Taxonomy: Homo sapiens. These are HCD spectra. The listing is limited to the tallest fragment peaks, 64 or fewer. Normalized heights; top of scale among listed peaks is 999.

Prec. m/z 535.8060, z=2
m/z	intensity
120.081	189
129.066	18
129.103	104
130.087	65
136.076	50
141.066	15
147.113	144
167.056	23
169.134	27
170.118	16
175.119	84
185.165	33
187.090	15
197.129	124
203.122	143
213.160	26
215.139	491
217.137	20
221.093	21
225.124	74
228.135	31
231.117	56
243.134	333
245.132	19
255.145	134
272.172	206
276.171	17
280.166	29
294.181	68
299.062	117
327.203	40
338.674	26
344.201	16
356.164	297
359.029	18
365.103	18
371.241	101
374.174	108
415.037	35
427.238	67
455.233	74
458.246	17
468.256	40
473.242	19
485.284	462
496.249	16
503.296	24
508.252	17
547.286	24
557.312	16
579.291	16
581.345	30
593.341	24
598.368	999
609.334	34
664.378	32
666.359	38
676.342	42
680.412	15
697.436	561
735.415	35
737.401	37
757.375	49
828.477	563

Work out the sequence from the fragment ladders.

Neutral precursor mass: 1069.597 Da, from m/z 535.8060 at charge 2+.

y series, read from the C-terminus, beginning at water plus a proton (19.018):
y1 175.119: +156.101 = R
y2 272.172: +97.053 = P
y3 371.241: +99.069 = V
y4 485.284: +114.043 = N
y5 598.368: +113.084 = L/I
y6 697.436: +99.068 = V
y7 828.477: +131.041 = M
Mass difference, last y ion to MH+: 242.13 = perhaps E + L/I, or K + N (order unknown)

b series, reading in from the N-terminus, initial value a proton (1.007):
b2 243.134: +242.127 = perhaps E + L/I, or K + N (order unknown)
b3 374.174: +131.040 = M
b4 473.242: +99.068 = V

Putting the steps together: {242.127}MVLNVPR. This is not a full sequence. Read L as L or I.

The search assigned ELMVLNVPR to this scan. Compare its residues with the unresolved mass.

242.127 = EL (calculated 242.127)
Its calculated mass is 1069.595 Da, and the precursor gives 1069.597.

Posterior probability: 0.99
Fragment matches: y_5 at 598.368; y_7 at 828.477; y_6 at 697.436; a_2 at 215.139; y_4 at 485.284; b_2 at 243.134; b_3-H2O at 356.164; y_2 at 272.172; internal MV-CO at 203.122; y_2-NH3 at 255.145; internal VP at 197.129; b_3 at 374.174; y_3 at 371.241; y_1 at 175.119; b_4-H2O at 455.233; b_2-H2O at 225.124; internal MV at 231.117; y_4-NH3 at 468.256; internal VLN at 327.203; internal VL-CO at 185.165; internal LN at 228.135; y_5-NH3 at 581.345; internal VP-CO at 169.134; internal VL at 213.160; internal LM-CO at 217.137; b_4 at 473.242; internal LM at 245.132; internal MVLN at 458.246; internal LMV at 344.201; y_6-NH3 at 680.412